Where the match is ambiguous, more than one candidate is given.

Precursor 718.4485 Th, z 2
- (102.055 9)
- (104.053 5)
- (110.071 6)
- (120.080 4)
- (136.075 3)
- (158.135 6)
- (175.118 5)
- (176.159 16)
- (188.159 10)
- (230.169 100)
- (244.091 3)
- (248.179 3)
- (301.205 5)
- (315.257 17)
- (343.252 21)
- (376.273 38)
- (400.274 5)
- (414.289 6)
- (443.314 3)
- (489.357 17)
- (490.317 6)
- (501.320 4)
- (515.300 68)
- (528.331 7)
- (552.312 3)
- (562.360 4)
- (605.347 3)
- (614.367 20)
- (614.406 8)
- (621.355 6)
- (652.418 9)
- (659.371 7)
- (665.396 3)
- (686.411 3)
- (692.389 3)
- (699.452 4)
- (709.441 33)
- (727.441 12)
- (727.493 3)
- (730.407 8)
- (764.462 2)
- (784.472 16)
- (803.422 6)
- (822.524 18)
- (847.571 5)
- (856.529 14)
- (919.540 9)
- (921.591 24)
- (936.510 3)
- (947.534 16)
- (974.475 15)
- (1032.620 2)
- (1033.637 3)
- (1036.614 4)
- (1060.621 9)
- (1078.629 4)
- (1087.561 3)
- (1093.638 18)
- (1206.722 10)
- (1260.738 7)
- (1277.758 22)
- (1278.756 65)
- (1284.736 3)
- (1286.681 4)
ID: [+229.1629]-LGDVLGYLK[+229.1629]
ID confidence: very high
Molecular formula: C62[13C]8H116N12[15N]2O17 | Calculated monoisotopic mass: 1434.8852 Da | Intensity explained: 58% | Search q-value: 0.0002
What each peak is: 376.273 -> y1 | 489.357 -> y2 | 652.418 -> y3 | 709.441 -> y4 | 822.524 -> y5 | 921.591 -> y6 | 1036.614 -> y7 | 1093.638 -> y8 | 343.252 -> b1 | 400.274 -> b2 | 515.300 -> b3 | 614.367 -> b4 | 784.472 -> b6 | 947.534 -> b7 | 1060.621 -> b8 | 315.257 -> a1 | 919.540 -> a7 | 1032.620 -> a8 | 136.075 -> imm. Y | 230.169 -> intact tag

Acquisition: The sample analysed here came from Nematostella vectensis. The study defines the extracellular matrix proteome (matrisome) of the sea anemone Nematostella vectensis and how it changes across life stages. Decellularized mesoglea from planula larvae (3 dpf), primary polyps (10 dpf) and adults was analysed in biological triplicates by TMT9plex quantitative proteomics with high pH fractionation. Sample details: material: decellularized mesoglea (extracellular matrix). The protein sample was treated with trypsin for digestion. Source instrument: Q Exactive.